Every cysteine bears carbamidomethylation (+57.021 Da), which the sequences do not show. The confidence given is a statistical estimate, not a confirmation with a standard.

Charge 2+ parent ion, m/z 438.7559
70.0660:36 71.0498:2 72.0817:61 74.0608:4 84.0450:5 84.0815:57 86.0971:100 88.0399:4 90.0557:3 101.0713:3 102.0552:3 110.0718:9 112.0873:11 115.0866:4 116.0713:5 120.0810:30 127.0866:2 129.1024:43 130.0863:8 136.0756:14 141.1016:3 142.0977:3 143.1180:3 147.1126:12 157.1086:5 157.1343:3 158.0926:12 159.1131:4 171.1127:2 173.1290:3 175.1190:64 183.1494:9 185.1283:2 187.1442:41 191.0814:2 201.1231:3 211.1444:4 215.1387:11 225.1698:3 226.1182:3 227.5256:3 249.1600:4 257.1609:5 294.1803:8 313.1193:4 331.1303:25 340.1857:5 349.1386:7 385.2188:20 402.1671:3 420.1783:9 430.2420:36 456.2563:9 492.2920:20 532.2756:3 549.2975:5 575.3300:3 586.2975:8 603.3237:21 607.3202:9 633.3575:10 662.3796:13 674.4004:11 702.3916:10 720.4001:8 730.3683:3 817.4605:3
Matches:
  RIDAFVR (secure)
Modifications: none | Calculated mass: 875.4977 Da | Mass error: -0.6 ppm | Cleavages seen: 6 of 6 | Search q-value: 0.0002 | Observed mass: 875.497 Da
Fragment matches:
y(1): 175.1190
y(4): 492.2920
y(5): 607.3202
y(6): 720.4001
b(3): 385.2188
b(4): 456.2563
b(5): 603.3237
b(6): 702.3916
y(1)-H2O: 157.1086
y(1)-NH3: 158.0926
y(2)-NH3: 257.1609
b(5)-NH3: 586.2975
a(5): 575.3300
a(6): 674.4004
p-NH3^2: 430.2420
immonium V: 72.0817
immonium L/I: 86.0971
immonium D: 88.0399
immonium R-NH3: 112.0873
immonium F: 120.0810

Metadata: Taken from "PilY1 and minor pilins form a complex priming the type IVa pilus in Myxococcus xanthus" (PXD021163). The sample comes from Myxococcus xanthus DK 1622. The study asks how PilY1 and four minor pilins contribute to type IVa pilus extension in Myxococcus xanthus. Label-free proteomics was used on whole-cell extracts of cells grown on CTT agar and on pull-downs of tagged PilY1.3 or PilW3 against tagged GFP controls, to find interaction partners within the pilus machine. Sample conditions: strain: DK1622 derivative. The proteins had been digested by trypsin. Analysis was carried out on Q Exactive.